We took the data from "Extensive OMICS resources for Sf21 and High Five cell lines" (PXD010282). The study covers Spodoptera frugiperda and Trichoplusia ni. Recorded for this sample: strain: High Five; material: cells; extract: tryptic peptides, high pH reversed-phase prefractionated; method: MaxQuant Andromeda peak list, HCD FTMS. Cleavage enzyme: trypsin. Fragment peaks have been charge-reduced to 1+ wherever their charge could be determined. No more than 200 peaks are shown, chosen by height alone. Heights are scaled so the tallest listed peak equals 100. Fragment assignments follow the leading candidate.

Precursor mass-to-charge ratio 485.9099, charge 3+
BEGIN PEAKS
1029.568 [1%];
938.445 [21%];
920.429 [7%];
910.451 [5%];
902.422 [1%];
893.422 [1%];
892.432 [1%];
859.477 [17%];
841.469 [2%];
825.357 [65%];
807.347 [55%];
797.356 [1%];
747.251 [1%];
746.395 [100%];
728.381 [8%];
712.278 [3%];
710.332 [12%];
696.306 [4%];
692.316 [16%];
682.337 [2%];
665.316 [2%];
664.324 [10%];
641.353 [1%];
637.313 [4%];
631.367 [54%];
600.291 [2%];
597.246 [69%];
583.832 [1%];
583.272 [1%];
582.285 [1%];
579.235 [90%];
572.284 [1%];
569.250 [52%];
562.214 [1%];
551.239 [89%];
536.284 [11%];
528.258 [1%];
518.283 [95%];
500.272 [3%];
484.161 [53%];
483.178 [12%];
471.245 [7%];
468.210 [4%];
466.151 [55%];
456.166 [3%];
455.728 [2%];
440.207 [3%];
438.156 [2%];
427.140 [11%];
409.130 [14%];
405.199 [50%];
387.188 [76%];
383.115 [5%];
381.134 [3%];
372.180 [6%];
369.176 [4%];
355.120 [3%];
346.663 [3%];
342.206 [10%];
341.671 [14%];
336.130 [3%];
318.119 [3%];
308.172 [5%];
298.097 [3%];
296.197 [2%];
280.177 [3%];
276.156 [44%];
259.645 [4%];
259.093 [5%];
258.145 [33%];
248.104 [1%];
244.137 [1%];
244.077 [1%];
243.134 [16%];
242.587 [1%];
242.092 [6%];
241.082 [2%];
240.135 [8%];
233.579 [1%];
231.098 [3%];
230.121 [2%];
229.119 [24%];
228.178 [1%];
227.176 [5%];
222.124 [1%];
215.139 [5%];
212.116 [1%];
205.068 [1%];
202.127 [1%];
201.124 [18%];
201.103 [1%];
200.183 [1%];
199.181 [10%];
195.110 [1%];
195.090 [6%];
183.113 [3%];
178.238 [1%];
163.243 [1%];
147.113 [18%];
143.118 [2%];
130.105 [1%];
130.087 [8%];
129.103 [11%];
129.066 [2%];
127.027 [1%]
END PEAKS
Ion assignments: 147.11 (y1+); 276.16 (y2+); 405.20 (y3+); 518.28 (y4+); 259.65 (y4++); 631.37 (y5+); 746.40 (y6+); 859.48 (y7+); 427.14 (b3+); 484.16 (b4+); 242.59 (b4++); 597.25 (b5+); 710.33 (b6+); 825.36 (b7+); 938.45 (b8+); 129.10 (y1-H2O+); 130.09 (y1-NH3+); 258.15 (y2-H2O+); 387.19 (y3-H2O+); 500.27 (y4-H2O+); 728.38 (y6-H2O+); 841.47 (y7-H2O+); 409.13 (b3-H2O+); 205.07 (b3-H2O++); 466.15 (b4-H2O+); 233.58 (b4-H2O++); 579.24 (b5-H2O+); 692.32 (b6-H2O+); 346.66 (b6-H2O++); 807.35 (b7-H2O+); 920.43 (b8-H2O+); 456.17 (a4+); 569.25 (a5+); 682.34 (a6+); 910.45 (a8+); 195.09 (HG internal); 199.18 (IL-CO internal); 201.12 (LD-CO internal); 215.14 (IE-CO internal); 227.18 (IL internal); 229.12 (LD internal); 231.10 (EE-CO internal); 241.08 (EE-H2O internal); 243.13 (IE internal); 259.09 (EE internal); 298.10 (C(+57.02)H internal); 308.17 (HGI internal); 342.21 (ILD internal); 355.12 (C(+57.02)HG internal); 372.18 (IEE internal); 471.25 (DLIE internal); 130.11 (y1-H2O+ 13C); 200.18 (IL-CO internal 13C); 202.13 (LD-CO internal 13C); 228.18 (IL internal 13C); 230.12 (LD internal 13C); 244.14 (IE internal 13C)
Hits:
- EC(+57.02)HGILDLIEEK: 99%
Formula: C62H102N16O22S | Mass error: +0.2 ppm | Matched intensity: 84% | Cleavages seen: 9 of 11 | Protein's organism: Trichoplusia ni | Observed mass: 1454.708 Da | Residues whose order the peaks leave open: E1-H3